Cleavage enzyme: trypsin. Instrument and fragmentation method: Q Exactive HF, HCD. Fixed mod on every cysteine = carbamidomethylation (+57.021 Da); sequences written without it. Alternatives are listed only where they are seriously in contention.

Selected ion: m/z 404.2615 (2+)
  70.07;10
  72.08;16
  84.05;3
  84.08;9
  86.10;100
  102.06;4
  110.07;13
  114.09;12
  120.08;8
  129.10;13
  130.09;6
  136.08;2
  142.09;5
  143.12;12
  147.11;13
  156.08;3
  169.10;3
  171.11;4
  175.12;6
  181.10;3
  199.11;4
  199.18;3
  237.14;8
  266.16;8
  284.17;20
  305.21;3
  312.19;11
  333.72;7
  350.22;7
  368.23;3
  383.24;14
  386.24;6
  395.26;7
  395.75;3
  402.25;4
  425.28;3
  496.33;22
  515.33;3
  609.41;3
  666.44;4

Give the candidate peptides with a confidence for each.
[Formyl]-IGLIVHK, fairly confident

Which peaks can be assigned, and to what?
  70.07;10 n/a
  72.08;16 immonium V
  84.05;3 n/a
  84.08;9 immonium K-NH3
  86.10;100 immonium L/I
  102.06;4 n/a
  110.07;13 immonium H
  114.09;12 a1
  120.08;8 n/a
  129.10;13 y1-H2O
  130.09;6 y1-NH3
  136.08;2 n/a
  142.09;5 b1
  143.12;12 n/a
  147.11;13 y1
  156.08;3 n/a
  169.10;3 n/a
  171.11;4 a2
  175.12;6 n/a
  181.10;3 b2-H2O
  199.11;4 b2
  199.18;3 n/a
  237.14;8 internal VH
  266.16;8 y2-H2O
  284.17;20 y2
  305.21;3 y5++
  312.19;11 b3
  333.72;7 y6++
  350.22;7 internal IVH
  368.23;3 n/a
  383.24;14 y3
  386.24;6 n/a
  395.26;7 precursor-H2O++
  395.75;3 precursor-NH3++
  402.25;4 n/a
  425.28;3 b4
  496.33;22 y4
  515.33;3 n/a
  609.41;3 y5
  666.44;4 y6

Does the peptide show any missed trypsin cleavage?
None were missed.

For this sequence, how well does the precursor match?
Expected m/z 404.2580; deviation +8.7 ppm.

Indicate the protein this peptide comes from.
4-hydroxy-2-oxoglutarate aldolase, mitochondrial (HOGA1, Q86XE5), residues 205 to 211.

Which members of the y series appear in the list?
y1, y2, y3, y4, y5 and y6.